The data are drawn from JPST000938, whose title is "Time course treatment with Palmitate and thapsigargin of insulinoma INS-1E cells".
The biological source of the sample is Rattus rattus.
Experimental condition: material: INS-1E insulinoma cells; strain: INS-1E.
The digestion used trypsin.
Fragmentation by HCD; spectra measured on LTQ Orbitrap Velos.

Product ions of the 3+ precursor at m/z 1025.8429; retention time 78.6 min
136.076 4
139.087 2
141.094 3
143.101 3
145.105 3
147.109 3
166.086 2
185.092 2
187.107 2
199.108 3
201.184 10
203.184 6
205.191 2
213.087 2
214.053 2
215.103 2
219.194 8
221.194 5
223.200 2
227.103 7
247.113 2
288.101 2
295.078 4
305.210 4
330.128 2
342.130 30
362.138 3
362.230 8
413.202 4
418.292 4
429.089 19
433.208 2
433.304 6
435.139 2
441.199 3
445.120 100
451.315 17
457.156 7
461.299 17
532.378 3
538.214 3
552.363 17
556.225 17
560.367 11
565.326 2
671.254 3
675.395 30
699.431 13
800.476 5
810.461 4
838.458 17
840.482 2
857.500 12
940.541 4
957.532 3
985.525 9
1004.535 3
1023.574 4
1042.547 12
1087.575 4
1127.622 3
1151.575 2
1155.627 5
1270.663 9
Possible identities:
- (itraq8)-GVVDYFGLDPEDVDVM(ox)M(ox)GTFTK(itraq8) 0.99
Precursor mass error: -0.3 ppm | Intensity explained: 62% | Cleavages seen: 16 of 21 | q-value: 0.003 | From protein: Serine palmitoyltransferase 2 (Sptlc2, Q3B7D2) | Location: 356-377 | Neutral mass: 3074.507 Da | Residues whose order the peaks leave open: P10-V15
Fragment annotation:
136.076 4 imm Y
139.087 2 none
141.094 3 none
143.101 3 none
145.105 3 none
147.109 3 none
166.086 2 none
185.092 2 internal DP-28
187.107 2 internal VD-28
199.108 3 internal PE-28
201.184 10 none
203.184 6 none
205.191 2 none
213.087 2 internal DP
214.053 2 none
215.103 2 internal VD
219.194 8 none
221.194 5 none
223.200 2 none
227.103 7 internal PE
247.113 2 internal VM(ox)
288.101 2 none
295.078 4 internal M(ox)M(ox)
305.210 4 whole tag
330.128 2 internal DVD
342.130 30 internal DPE
362.138 3 internal DVM(ox)
362.230 8 b(1)
413.202 4 none
418.292 4 none
429.089 19 none
433.208 2 internal FGLD
433.304 6 a(2)
435.139 2 none
441.199 3 internal PEDV
445.120 100 none
451.315 17 y(1)
457.156 7 internal DPED
461.299 17 b(2)
532.378 3 a(3)
538.214 3 none
552.363 17 y(2)
556.225 17 internal PEDVD
560.367 11 b(3)
565.326 2 none
671.254 3 none
675.395 30 b(4)
699.431 13 y(3)
800.476 5 y(4)
810.461 4 a(5)
838.458 17 b(5)
840.482 2 none
857.500 12 y(5)
940.541 4 y(6)-64
957.532 3 a(6)
985.525 9 b(6)
1004.535 3 y(6)
1023.574 4 none
1042.547 12 b(7)
1087.575 4 y(7)-64
1127.622 3 a(8)
1151.575 2 y(7)
1155.627 5 b(8)
1270.663 9 b(9)